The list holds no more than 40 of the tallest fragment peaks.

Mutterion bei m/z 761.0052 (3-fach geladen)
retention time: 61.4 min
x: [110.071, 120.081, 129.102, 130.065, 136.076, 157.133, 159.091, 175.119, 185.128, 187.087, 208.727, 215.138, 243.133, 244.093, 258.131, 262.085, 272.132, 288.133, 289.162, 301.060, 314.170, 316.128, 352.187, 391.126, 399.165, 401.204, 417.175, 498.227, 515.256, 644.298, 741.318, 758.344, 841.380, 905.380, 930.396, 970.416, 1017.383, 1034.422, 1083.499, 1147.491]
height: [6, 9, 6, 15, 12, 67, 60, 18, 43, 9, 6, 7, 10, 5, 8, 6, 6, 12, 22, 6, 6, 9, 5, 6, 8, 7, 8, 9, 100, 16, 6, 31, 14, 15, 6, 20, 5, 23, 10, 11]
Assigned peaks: 157.133 (a2), 159.091 (W immonium), 175.119 (y1), 185.128 (b2), 215.138 (internal LE-CO), 243.133 (internal LE), 244.093 (internal NE), 258.131 (y4²⁺), 262.085 (internal M[+15.9949]N), 272.132 (y2-NH3), 288.133 (internal TW), 289.162 (y2), 314.170 (b3), 316.128 (internal WE), 391.126 (internal EM[+15.9949]N), 399.165 (internal WET-H2O), 401.204 (b4), 417.175 (internal WET), 498.227 (y4-NH3), 515.256 (y4), 644.298 (y5), 741.318 (y6-NH3), 758.344 (y6), 841.380 (y7-CH4SO), 905.380 (y7), 930.396 (b8-H2O), 970.416 (y8-CH4SO), 1017.383 (y8-NH3), 1034.422 (y8), 1083.499 (y9-CH4SO), 1147.491 (y9)
Candidates, best first:
#1 ALESMWETWLEM[+15.9949]NEPENR (99%)
Formula: C98H145N25O34S2
Error: +4.8 ppm
Share of listed intensity explained: 88%
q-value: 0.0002
Precursor neutral mass: 2279.994 Da

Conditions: The proteins had been digested by trypsin. The instrument in this experiment was Q Exactive; ions were fragmented by HCD.